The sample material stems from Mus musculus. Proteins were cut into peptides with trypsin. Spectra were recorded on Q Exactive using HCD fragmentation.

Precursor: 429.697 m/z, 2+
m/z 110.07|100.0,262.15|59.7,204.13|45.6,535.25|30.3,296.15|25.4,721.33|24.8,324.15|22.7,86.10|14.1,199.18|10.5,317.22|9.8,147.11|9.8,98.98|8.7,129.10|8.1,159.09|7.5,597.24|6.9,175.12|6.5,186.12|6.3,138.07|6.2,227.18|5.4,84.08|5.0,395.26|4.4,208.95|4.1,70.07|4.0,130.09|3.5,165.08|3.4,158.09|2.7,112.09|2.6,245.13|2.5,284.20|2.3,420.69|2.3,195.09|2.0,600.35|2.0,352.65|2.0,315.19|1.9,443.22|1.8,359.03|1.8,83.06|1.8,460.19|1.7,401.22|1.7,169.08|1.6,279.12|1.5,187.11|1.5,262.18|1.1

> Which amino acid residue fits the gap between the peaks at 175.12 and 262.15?
The spacing of 87.03 matches serine (S), whose residue mass is 87.03.

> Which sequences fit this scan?
HWGTDSR
How sure: probable

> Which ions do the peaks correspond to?
immonium H 110.07; y2 262.15; y5 535.25; a2 296.15; y6 721.33; b2 324.15; immonium W 159.09; b5 597.24; y1 175.12; y1-NH3 158.09; immonium R-NH3 112.09; y2-NH3 245.13; precursor-H2O++ 420.69; y6-NH3++ 352.65; internal-WGTD 460.19

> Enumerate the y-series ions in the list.
y1, y2, y5 and y6.

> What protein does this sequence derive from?
Guanine nucleotide-binding protein G(I)/G(S)/G(T) subunit beta-2 (Gnb2, P62880), residues 62 to 68 (shared; other genes: 1).

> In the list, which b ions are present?
b2 and b5.

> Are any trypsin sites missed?
None present.